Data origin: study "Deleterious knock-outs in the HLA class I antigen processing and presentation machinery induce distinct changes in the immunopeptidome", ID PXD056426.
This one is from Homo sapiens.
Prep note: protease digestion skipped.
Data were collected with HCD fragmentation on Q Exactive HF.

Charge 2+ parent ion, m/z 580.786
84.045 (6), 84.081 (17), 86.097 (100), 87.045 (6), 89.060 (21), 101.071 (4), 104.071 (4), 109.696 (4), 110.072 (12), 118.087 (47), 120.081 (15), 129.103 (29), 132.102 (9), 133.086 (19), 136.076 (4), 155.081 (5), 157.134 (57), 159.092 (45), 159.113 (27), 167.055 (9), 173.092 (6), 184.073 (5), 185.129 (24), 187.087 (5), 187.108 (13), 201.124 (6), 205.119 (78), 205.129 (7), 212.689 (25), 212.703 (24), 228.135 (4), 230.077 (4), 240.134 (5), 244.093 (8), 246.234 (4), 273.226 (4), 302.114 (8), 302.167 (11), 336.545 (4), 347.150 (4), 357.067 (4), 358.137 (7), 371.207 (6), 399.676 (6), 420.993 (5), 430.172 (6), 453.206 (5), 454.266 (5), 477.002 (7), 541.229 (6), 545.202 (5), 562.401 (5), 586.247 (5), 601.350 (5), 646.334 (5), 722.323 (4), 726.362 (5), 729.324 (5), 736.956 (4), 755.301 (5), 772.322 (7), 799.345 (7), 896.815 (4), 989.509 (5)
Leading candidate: ALWDQDNLSV
Probability correct: 0.98
Next best: none
PTMs: none
Calculated mass: 1159.5510 Da
Share of listed intensity explained: 53%
Bond coverage: 5 of 9
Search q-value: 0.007
Taxon: Homo sapiens
Neutral mass: 1159.557 Da
Order not fixed by the main ion series: A1-L2, D4-D6, N7-L8
Marked peaks: Q-17 immonium (84.045); L/I immonium (86.097); Q immonium (101.071); y1 (118.087); a2 (157.134); W immonium (159.092); b2 (185.129); y2-18 (187.108); int. LS (201.124); y2 (205.119); int. NL (228.135); int. DN (230.077); int. DQ (244.093); int. WD (302.114); int. QDN (358.137); b3 (371.207); int. WDQ (430.172); int. WDQD (545.202); b6 (729.324)